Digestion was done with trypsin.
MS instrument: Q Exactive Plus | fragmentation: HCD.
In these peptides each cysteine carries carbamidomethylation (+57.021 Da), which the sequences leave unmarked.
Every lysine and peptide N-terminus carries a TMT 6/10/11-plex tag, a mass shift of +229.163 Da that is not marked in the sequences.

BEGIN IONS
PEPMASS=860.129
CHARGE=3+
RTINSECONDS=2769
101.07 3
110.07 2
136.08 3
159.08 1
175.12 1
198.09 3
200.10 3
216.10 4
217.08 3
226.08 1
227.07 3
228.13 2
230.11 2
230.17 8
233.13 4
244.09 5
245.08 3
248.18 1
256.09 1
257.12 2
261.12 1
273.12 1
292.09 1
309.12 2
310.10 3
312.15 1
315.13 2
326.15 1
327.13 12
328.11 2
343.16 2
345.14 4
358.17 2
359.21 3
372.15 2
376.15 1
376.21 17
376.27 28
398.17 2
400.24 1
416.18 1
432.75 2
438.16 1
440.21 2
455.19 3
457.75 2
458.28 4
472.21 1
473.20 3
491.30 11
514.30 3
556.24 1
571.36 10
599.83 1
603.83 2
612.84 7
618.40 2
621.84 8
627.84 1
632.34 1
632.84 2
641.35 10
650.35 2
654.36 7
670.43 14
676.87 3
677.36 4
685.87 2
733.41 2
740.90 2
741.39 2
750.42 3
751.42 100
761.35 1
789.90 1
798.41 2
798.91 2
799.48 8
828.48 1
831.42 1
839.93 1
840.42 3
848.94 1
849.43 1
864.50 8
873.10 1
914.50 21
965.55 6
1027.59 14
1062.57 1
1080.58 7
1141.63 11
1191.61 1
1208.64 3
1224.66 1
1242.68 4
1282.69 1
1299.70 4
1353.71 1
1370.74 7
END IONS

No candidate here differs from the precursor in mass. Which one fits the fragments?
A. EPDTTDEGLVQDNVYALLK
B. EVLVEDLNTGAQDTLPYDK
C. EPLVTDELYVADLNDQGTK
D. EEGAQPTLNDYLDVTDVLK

(B)

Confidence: firm
Fragment ions: Q immonium (101.07) | Y immonium (136.08) | TG internal (159.08) | NT-H2O internal (198.09) | AQ internal (200.10) | NT internal (216.10) | DT internal (217.08) | ED-H2O internal (227.07) | LN internal (228.13) | TGA internal (230.11) | tag ion (230.17) | PY-CO internal (233.13) | QD internal (244.09) | ED internal (245.08) | GAQ internal (257.12) | PY internal (261.12) | NTG internal (273.12) | AQD internal (315.13) | QDT-H2O internal (327.13) | DLN internal (343.16) | QDT internal (345.14) | TGAQ internal (358.17) | b1 (359.21) | GAQD internal (372.15) | PYD internal (376.15) | y4²⁺ (376.21) | y1 (376.27) | AQDT internal (416.18) | y5²⁺ (432.75) | b2 (458.28) | y2 (491.30) | b3 (571.36) | y3 (654.36) | b4 (670.43) | y4-H2O (733.41) | y4 (751.42) | b5 (799.48) | y5 (864.50) | b6 (914.50) | y6 (965.55) | b7 (1027.59) | y7-H2O (1062.57) | y7 (1080.58) | b8 (1141.63) | y8-NH3 (1191.61) | y8 (1208.64) | b9-H2O (1224.66) | b9 (1242.68) | b10 (1299.70) | b11-NH3 (1353.71) | b11 (1370.74)